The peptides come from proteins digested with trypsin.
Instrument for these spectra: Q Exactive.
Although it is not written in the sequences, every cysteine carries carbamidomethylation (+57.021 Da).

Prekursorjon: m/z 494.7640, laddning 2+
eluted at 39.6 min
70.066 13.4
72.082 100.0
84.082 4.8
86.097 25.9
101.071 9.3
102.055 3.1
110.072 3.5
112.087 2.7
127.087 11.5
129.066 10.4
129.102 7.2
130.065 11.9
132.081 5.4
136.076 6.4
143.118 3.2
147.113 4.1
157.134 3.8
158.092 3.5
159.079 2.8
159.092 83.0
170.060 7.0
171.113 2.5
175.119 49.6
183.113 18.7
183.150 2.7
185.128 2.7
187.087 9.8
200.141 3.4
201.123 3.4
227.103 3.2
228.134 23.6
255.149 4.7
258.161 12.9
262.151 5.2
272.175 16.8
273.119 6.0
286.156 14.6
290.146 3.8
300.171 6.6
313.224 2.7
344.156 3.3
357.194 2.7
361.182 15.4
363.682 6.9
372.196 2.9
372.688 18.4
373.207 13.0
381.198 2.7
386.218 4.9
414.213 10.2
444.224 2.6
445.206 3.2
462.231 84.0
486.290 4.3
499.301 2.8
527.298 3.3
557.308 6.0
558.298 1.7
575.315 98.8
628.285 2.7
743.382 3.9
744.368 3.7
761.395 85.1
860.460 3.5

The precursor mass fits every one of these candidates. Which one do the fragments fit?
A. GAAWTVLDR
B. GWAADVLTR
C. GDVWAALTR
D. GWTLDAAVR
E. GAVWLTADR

The peptide is GAVWLTADR (E). Matched b and y ion counts: 4 for A, 2 for B, 1 for C, 2 for D and 12 for E.

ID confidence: very strong
Peak identities: 72.082: imm(V), 86.097: imm(L/I), 101.071: a2, 112.087: imm(R-NH3), 129.066: b2, 143.118: int AV-CO, 158.092: y1-NH3, 159.092: imm(W), 171.113: int AV, 175.119: y1, 200.141: a3, 228.134: b3, 258.161: int VW-CO, 272.175: int WL-CO, 273.119: y2-NH3, 286.156: int VW, 290.146: y2, 300.171: int WL, 344.156: y3-NH3, 357.194: int AVW, 361.182: y3, 372.196: y6-H2O^2+, 372.688: y6-NH3^2+, 381.198: y6^2+, 386.218: a4, 414.213: b4, 444.224: y4-H2O, 445.206: y4-NH3, 462.231: y4, 499.301: a5, 527.298: b5, 557.308: y5-H2O, 575.315: y5, 743.382: y6-H2O, 744.368: y6-NH3, 761.395: y6, 860.460: y7